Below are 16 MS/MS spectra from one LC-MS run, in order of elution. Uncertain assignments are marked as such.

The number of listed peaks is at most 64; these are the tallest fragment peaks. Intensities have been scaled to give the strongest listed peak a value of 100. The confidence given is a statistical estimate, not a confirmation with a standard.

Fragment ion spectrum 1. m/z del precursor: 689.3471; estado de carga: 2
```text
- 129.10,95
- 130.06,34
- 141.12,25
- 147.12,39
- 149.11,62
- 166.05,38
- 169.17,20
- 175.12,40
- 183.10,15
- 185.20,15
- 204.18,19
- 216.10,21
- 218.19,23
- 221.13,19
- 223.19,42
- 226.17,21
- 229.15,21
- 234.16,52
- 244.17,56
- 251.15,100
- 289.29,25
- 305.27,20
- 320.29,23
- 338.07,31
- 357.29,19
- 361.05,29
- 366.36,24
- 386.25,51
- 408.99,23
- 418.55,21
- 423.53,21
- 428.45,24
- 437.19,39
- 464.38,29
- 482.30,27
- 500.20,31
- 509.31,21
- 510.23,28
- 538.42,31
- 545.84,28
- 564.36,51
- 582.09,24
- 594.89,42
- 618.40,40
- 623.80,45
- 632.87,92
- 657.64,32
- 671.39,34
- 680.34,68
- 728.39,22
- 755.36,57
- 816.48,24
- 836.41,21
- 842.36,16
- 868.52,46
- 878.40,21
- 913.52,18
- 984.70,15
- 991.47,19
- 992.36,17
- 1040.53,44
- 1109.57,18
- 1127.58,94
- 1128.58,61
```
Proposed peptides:
  LHSGDIHGAEVSR (99%)
Mods: none
Chemical formula: C57H92N20O20
Matched intensity: 40%
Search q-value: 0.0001
Observed mass: 1376.680 Da
Assignments: 175.12 is y1 | 223.19 is a2 | 251.15 is b2 | 320.29 is b3-18 | 338.07 is b3 | 482.30 is a5 | 509.31 is b10^2 | 510.23 is b5 | 564.36 is y11^2 | 618.40 is y6 | 632.87 is y12^2 | 680.34 is p-18^2 | 755.36 is y7 | 868.52 is y8 | 1040.53 is y10 | 1109.57 is y11-18 | 1127.58 is y11 | 1128.58 is y11+i

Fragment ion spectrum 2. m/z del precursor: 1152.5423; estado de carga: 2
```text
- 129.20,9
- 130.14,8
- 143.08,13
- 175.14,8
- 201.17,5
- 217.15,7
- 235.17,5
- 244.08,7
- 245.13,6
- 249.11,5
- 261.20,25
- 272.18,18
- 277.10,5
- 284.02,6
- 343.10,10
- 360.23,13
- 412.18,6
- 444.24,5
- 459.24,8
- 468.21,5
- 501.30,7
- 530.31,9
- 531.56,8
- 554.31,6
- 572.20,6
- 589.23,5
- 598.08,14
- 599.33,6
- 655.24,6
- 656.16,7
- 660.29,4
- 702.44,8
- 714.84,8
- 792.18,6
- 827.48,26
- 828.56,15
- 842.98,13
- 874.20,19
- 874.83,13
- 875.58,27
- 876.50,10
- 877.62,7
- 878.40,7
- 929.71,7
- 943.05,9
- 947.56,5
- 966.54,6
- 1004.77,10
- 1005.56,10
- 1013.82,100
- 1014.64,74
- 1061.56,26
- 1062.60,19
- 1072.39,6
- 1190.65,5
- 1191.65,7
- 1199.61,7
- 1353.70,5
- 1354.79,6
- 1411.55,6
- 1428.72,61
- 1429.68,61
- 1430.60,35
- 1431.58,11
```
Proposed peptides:
  [Acetyl]-MDADPTSDDAASDGEKRLVIR (90%)
Mods: acetylation on the N-terminus
Chemical formula: C93H154N28O38S
Matched intensity: 29%
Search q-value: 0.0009
Observed mass: 2303.070 Da
Assignments: 175.14 is y1 | 261.20 is a2 | 272.18 is b2-17 | 360.23 is b3 | 554.31 is b5-18 | 572.20 is b5 | 655.24 is b6-18 | 875.58 is b8 | 876.50 is b8+i | 1061.56 is b10 | 1062.60 is b10+i | 1429.68 is y13 | 1430.60 is y13+i

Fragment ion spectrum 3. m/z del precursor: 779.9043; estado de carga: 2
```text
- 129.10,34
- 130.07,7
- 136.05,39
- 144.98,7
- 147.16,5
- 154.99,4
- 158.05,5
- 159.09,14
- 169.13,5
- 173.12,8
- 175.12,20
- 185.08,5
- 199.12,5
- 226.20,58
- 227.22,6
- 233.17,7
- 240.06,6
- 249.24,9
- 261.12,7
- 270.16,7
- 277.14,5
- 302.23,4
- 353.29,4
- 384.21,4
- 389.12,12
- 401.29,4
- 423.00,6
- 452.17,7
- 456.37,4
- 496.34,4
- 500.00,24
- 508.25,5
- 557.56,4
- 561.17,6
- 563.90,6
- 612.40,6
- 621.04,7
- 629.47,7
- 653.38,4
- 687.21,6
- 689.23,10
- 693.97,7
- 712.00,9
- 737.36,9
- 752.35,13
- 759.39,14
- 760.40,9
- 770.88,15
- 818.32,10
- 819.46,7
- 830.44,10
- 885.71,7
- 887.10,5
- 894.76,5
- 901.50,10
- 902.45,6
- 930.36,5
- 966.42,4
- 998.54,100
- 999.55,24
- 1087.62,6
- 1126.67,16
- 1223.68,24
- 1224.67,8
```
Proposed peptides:
  TAYPKPAAPNFPER (99%)
Mods: none
Chemical formula: C72H107N19O20
Matched intensity: 50%
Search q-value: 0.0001
Observed mass: 1557.794 Da
Assignments: 136.05 is imm Y | 158.05 is y1-17 | 173.12 is b2 | 175.12 is y1 | 384.21 is y3-17 | 401.29 is y3 | 500.00 is y9^2 | 563.90 is y10^2 | 612.40 is y11^2 | 693.97 is y12^2 | 759.39 is y6 | 760.40 is y6+i | 770.88 is p-18^2 | 830.44 is y7 | 901.50 is y8 | 902.45 is y8+i | 998.54 is y9 | 999.55 is y9+i | 1126.67 is y10 | 1223.68 is y11 | 1224.67 is y11+i

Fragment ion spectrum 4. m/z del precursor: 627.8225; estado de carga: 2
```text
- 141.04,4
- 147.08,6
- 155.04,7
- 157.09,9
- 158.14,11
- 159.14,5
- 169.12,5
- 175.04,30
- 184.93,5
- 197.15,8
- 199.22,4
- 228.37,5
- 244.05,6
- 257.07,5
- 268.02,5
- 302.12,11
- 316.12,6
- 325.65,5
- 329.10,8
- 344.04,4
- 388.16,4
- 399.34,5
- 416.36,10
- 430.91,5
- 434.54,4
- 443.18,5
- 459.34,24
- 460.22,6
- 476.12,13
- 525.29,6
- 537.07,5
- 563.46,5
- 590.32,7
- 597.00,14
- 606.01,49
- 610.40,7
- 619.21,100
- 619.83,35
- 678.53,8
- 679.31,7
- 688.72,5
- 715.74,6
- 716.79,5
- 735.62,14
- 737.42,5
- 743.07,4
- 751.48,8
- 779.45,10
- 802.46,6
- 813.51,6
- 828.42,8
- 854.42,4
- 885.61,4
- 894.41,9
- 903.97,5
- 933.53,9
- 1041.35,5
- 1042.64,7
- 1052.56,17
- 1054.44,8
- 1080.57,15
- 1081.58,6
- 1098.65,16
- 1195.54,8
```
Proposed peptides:
  RGFGPYTPGFR (99%)
Mods: none
Chemical formula: C59H83N17O14
Matched intensity: 44%
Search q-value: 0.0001
Observed mass: 1253.630 Da
Assignments: 157.09 is y1-18 | 158.14 is y1-17 | 175.04 is y1 | 197.15 is b2-17 | 459.34 is y4-17 | 460.22 is y4-17+i | 476.12 is y4 | 619.21 is p-18^2 | 678.53 is b6 | 751.48 is a7 | 779.45 is b7 | 894.41 is y8 | 933.53 is b9 | 1052.56 is a10 | 1080.57 is b10 | 1098.65 is y10

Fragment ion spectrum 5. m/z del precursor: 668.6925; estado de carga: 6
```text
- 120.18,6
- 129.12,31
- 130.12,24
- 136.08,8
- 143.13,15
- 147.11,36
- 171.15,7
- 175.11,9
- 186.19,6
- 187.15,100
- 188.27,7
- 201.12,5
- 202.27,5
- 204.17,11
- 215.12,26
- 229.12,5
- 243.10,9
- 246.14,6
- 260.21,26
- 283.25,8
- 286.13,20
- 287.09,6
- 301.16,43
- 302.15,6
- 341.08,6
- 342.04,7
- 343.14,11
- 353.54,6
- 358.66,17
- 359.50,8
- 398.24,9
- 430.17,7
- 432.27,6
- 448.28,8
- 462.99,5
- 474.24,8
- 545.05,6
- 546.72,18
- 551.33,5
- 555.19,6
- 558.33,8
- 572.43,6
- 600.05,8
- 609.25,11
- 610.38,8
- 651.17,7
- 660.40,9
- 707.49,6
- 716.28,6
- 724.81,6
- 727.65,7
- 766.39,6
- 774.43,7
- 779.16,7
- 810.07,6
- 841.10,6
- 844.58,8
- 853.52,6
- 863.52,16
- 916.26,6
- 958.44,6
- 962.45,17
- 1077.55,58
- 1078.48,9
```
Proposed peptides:
  EAGLTEEELARLSSPIGLDLGGRTPEETAVSIAAEIIAK (60%)
Observed mass: 4006.111 Da
Assignments: 129.12 is y1-18 | 147.11 is y1 | 301.16 is b6^2 | 343.14 is a4 | 358.66 is y7^2

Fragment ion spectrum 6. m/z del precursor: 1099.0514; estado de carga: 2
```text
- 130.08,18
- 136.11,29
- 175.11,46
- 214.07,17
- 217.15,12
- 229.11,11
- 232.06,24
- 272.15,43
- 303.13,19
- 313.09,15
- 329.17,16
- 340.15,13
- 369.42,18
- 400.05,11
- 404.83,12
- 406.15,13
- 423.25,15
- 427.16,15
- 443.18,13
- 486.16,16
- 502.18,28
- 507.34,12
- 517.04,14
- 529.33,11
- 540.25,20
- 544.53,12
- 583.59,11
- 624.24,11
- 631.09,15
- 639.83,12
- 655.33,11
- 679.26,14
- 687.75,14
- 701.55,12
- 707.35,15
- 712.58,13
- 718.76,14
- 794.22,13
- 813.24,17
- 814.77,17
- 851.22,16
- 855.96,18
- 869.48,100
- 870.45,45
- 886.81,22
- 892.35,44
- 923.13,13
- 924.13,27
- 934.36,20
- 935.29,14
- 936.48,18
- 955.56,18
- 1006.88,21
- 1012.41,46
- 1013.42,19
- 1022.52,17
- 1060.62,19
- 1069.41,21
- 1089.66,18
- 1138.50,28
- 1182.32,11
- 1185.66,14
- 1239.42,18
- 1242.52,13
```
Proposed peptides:
  GSAINQDGASGGLTVPNGVAQQR (90%)
Mods: none
Chemical formula: C89H149N31O34
Matched intensity: 23%
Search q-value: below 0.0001
Observed mass: 2196.088 Da
Assignments: 175.11 is y1 | 303.13 is y2 | 329.17 is b4 | 443.18 is b5 | 502.18 is y4 | 869.48 is y8 | 870.45 is y8+i | 1069.41 is y10

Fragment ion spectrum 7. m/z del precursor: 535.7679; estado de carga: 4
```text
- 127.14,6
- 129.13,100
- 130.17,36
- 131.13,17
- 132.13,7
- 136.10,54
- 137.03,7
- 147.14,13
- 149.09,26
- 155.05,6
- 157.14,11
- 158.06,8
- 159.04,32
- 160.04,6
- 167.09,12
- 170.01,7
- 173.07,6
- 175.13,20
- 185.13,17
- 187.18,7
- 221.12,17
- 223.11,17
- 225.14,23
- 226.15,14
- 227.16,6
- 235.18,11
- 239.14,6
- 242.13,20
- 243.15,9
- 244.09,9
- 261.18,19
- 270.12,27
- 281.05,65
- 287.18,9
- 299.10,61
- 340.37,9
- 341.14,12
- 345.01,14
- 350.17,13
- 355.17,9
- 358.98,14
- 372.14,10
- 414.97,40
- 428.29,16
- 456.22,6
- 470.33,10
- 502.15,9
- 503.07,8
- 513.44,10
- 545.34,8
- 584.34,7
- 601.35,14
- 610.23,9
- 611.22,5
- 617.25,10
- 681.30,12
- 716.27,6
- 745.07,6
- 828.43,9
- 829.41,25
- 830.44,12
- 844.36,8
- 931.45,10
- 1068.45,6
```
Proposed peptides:
  LKPGDWYVIHSYAGYENK (99%)
Mods: none
Chemical formula: C101H142N24O28
Matched intensity: 33%
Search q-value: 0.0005
Observed mass: 2139.042 Da
Assignments: 129.13 is y1-18 | 136.10 is imm Y | 147.14 is y1 | 159.04 is imm W | 225.14 is b2-17 | 242.13 is b2 | 261.18 is y2 | 341.14 is y6^2 | 372.14 is y3-18 | 601.35 is y15^3 | 610.23 is y5 | 681.30 is y6 | 844.36 is y7 | 931.45 is y8 | 1068.45 is y9

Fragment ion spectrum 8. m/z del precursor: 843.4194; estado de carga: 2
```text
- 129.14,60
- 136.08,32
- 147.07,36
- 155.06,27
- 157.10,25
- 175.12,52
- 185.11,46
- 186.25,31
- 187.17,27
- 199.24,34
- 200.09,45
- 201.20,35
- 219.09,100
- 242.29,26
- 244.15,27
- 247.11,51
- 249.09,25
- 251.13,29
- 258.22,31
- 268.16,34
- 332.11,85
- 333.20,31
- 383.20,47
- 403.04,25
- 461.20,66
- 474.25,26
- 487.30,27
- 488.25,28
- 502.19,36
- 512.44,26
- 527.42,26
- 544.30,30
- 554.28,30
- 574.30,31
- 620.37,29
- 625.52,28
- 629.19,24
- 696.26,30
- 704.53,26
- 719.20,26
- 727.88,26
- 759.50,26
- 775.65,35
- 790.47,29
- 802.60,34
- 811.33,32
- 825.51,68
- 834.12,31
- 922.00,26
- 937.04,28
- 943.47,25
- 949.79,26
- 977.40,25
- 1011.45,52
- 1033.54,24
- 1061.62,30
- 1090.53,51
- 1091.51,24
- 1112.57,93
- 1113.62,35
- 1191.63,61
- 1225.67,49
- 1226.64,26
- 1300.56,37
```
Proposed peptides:
  M[Oxidation]ALELTWEALEHAR (99%)
Mods: oxidation on M1
Chemical formula: C74H116N20O23S
Matched intensity: 38%
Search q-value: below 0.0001
Observed mass: 1684.824 Da
Assignments: 157.10 is y1-18 | 175.12 is y1 | 219.09 is b2 | 332.11 is b3 | 383.20 is y3 | 461.20 is b4 | 512.44 is y4 | 574.30 is b5 | 625.52 is y5 | 696.26 is y6 | 825.51 is y7 | 834.12 is p-18^2 | 1011.45 is y8 | 1033.54 is a9 | 1061.62 is b9 | 1112.57 is y9 | 1113.62 is y9+i | 1225.67 is y10 | 1226.64 is y10+i

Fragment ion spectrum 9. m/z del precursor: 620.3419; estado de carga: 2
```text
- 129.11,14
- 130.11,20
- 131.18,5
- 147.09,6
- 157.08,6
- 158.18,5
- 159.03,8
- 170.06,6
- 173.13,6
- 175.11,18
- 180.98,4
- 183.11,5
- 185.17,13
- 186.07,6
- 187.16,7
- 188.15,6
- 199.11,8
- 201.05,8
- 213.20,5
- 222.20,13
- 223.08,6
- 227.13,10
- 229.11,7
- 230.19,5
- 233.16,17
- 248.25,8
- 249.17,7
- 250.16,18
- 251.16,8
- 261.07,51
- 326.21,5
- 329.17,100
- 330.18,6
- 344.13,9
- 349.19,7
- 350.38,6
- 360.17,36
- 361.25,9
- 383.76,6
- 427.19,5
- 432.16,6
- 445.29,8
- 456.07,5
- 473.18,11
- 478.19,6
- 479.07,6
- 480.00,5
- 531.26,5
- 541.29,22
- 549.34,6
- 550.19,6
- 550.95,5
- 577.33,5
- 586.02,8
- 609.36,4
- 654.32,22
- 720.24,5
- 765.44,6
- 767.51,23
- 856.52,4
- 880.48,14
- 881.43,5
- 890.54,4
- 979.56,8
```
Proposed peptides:
  MEVIILPDPGR (99%)
Mods: none
Chemical formula: C55H94N14O16S
Matched intensity: 51%
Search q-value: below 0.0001
Observed mass: 1238.669 Da
Assignments: 157.08 is y1-18 | 175.11 is y1 | 233.16 is a2 | 261.07 is b2 | 329.17 is y3 | 360.17 is b3 | 361.25 is b3+i | 427.19 is y4-17 | 445.29 is a4 | 473.18 is b4 | 541.29 is y5 | 654.32 is y6 | 767.51 is y7 | 880.48 is y8 | 881.43 is y8+i | 979.56 is y9

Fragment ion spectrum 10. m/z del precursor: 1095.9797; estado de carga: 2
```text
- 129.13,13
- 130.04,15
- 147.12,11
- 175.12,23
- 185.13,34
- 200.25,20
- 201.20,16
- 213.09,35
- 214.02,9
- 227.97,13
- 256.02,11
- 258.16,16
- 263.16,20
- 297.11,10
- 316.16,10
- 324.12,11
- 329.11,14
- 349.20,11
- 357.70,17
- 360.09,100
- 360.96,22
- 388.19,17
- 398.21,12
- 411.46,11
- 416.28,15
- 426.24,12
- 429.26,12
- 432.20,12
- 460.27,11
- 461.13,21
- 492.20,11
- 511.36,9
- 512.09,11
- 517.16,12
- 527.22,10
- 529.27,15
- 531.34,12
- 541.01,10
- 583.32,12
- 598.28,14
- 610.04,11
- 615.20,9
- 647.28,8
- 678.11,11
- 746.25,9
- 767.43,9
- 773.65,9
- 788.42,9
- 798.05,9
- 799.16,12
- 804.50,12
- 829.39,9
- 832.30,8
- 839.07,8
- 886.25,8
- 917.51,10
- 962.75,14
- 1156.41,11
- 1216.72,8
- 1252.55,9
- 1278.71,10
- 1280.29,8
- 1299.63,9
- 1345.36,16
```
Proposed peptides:
  AAADEASAAEESAIEQVSTPDE (90%)
Mods: none
Chemical formula: C88H139N23O42
Matched intensity: 26%
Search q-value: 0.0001
Observed mass: 2189.945 Da
Assignments: 130.04 is y1-18 | 263.16 is y2 | 329.11 is b4 | 360.09 is y3 | 360.96 is y3+i | 461.13 is y4 | 529.27 is b6 | 598.28 is b7-18 | 647.28 is y6 | 1156.41 is b13-18

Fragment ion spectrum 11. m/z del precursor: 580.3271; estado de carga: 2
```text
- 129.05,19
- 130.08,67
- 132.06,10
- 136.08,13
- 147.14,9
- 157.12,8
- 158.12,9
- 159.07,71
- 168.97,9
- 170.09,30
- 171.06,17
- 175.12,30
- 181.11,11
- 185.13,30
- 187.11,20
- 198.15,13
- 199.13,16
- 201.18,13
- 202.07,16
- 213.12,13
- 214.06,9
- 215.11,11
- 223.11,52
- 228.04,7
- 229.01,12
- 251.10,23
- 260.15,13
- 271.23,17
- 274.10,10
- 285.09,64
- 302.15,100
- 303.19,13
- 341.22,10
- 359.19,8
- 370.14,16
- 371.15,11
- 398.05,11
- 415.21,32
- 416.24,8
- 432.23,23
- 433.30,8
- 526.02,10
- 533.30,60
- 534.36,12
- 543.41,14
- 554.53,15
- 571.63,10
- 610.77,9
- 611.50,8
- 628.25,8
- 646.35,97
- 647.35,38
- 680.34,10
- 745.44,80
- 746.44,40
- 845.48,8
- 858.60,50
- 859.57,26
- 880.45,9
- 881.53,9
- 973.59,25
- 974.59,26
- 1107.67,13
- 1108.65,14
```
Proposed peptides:
  WDIVLTGSLR (99%)
Mods: none
Chemical formula: C53H86N14O15
Matched intensity: 45%
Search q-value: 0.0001
Observed mass: 1158.640 Da
Assignments: 157.12 is y1-18 | 158.12 is y1-17 | 175.12 is y1 | 274.10 is a2 | 302.15 is b2 | 415.21 is b3 | 416.24 is b3+i | 432.23 is y4 | 433.30 is y4+i | 533.30 is y5 | 534.36 is y5+i | 628.25 is y6-18 | 646.35 is y6 | 647.35 is y6+i | 745.44 is y7 | 746.44 is y7+i | 858.60 is y8 | 859.57 is y8+i | 973.59 is y9

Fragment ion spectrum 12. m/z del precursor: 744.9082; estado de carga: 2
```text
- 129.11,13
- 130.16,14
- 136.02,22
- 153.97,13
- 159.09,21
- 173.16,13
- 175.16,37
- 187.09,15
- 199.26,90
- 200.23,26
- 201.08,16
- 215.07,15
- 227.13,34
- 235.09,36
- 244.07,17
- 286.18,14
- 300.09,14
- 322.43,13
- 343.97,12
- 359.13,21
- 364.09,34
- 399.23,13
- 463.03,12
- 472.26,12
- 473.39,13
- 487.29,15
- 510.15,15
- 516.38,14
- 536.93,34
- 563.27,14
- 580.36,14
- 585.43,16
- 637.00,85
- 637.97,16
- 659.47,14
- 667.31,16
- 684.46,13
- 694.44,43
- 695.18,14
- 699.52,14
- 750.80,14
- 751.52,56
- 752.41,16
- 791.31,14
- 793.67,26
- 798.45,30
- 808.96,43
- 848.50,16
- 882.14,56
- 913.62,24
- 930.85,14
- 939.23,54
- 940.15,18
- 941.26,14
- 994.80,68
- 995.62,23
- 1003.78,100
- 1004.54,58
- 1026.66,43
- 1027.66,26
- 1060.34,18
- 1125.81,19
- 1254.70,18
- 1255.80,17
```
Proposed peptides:
  SM[Oxidation]EVLDNVILALR (99%)
Mods: oxidation on M2
Chemical formula: C64H113N17O21S
Matched intensity: 22%
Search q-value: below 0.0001
Observed mass: 1487.802 Da
Assignments: 175.16 is y1 | 235.09 is b2 | 359.13 is y3 | 364.09 is b3 | 472.26 is y4 | 563.27 is y10^2 | 585.43 is y5 | 684.46 is y6 | 798.45 is y7 | 913.62 is y8 | 1026.66 is y9 | 1027.66 is y9+i | 1125.81 is y10 | 1254.70 is y11 | 1255.80 is y11+i

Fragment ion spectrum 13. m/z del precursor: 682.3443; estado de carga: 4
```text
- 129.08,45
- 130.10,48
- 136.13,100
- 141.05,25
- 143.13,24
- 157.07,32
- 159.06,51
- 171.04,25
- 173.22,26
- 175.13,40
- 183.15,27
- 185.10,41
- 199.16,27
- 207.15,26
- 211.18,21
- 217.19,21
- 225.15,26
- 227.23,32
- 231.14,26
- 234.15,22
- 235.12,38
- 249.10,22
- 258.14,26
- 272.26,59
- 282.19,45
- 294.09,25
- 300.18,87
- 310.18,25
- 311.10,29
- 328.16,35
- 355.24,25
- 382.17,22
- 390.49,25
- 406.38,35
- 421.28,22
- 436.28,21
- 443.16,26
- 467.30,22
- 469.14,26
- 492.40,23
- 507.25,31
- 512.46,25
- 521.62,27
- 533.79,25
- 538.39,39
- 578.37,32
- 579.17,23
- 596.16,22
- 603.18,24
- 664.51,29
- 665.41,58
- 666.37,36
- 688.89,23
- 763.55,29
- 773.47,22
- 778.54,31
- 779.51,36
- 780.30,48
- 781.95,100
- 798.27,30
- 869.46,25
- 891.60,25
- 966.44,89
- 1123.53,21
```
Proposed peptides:
  LAQQAAGSAVAYLDDETMLLSATTASK (90%)
Mods: none
Chemical formula: C116H192N30O43S
Matched intensity: 25%
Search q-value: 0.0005
Observed mass: 2725.348 Da
Assignments: 129.08 is y1-18 | 136.13 is imm Y | 157.07 is a2 | 185.10 is b2 | 217.19 is y2-17 | 234.15 is y2 | 406.38 is y4 | 507.25 is y5 | 512.46 is b5 | 578.37 is y6 | 665.41 is y7 | 778.54 is y8 | 798.27 is b9 or y15^2 | 891.60 is y9 | 1123.53 is y11

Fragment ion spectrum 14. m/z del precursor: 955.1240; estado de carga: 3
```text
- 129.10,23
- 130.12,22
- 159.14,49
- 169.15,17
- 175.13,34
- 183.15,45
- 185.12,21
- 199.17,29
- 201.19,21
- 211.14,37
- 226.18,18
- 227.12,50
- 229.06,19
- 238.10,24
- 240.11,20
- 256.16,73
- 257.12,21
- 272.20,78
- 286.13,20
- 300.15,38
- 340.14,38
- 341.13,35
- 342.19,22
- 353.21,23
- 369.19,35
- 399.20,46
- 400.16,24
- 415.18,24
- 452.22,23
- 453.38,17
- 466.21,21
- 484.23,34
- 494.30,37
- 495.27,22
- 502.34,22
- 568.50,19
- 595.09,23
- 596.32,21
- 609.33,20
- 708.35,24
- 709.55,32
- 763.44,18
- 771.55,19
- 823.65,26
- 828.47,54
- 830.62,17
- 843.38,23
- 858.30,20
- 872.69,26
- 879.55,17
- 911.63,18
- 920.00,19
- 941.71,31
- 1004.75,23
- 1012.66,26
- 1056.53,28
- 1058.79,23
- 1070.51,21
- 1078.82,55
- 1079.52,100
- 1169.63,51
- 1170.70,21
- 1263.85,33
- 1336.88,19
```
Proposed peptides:
  LPEPSALPDWISTGEFDHYVDAFTR (90%)
Mods: none
Chemical formula: C132H187N31O41
Matched intensity: 19%
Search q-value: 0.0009
Observed mass: 2862.350 Da
Assignments: 159.14 is imm W | 175.13 is y1 | 183.15 is a2 | 211.14 is b2 | 340.14 is b3 | 494.30 is y4 | 609.33 is y5 | 708.35 is y6 or b7 | 879.55 is y15^2 | 1078.82 is y18^2 or b19^2

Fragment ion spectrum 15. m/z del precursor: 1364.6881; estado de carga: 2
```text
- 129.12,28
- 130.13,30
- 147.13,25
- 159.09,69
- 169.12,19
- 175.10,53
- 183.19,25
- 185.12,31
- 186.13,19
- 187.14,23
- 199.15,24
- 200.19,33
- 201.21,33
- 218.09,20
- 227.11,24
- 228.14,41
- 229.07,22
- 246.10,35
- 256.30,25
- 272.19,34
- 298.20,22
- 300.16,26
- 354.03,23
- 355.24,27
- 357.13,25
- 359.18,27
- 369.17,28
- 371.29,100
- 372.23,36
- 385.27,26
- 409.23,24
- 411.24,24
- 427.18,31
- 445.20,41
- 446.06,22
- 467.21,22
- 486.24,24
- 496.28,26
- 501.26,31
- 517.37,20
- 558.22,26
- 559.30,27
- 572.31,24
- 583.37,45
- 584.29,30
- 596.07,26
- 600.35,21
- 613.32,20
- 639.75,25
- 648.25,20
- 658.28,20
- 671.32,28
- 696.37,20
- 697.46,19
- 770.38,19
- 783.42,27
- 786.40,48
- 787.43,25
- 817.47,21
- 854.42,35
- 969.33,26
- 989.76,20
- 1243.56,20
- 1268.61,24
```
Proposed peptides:
  DPDPVDYSTGSVGIGATAPIWGAVARR (60%)
  AMPAYNWM[Oxidation]TVAKSALESVNRFVAR (15%)
Observed mass: 2727.362 Da
Assignments, assuming the first: 159.09 is imm W | 175.10 is y1 | 185.12 is a2 | 300.16 is a3 | 385.27 is y3-17 | 496.28 is a5 | 501.26 is y4 | 572.31 is y5 | 1268.61 is y12

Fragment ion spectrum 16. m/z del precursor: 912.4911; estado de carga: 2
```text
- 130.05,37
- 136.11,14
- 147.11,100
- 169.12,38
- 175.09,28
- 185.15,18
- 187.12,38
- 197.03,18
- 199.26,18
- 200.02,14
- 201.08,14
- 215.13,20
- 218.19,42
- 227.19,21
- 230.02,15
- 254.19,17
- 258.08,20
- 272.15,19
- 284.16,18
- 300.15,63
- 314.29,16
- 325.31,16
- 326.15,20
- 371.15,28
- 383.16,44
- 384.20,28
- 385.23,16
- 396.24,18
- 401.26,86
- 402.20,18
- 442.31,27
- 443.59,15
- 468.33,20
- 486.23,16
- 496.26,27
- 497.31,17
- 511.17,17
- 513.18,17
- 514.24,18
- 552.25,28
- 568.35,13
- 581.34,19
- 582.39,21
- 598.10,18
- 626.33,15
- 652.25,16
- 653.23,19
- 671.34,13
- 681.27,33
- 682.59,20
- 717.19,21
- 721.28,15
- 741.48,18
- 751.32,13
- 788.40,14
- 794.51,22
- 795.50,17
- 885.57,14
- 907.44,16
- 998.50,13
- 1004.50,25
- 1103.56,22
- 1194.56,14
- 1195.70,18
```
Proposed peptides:
  LGELTPALAAQEILDAAQ (90%)
Mods: none
Chemical formula: C80H134N20O28
Matched intensity: 26%
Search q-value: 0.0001
Observed mass: 1822.968 Da
Assignments: 130.05 is y1-17 | 147.11 is y1 | 218.19 is y2 | 272.15 is a3 or y3-17 | 300.15 is b3 | 486.23 is a5 | 496.26 is b5-18 | 514.24 is b5 | 682.59 is b7 | 741.48 is y7-18 | 1194.56 is b12 | 1195.70 is y12-18

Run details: Derived from Mycolicibacterium smegmatis. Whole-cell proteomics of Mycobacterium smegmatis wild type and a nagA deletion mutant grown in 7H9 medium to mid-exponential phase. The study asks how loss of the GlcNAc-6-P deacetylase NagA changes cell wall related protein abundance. enzyme=trypsin. Data acquired on Orbitrap Fusion. Low-resolution MS/MS; allow 0.5 m/z on fragment masses.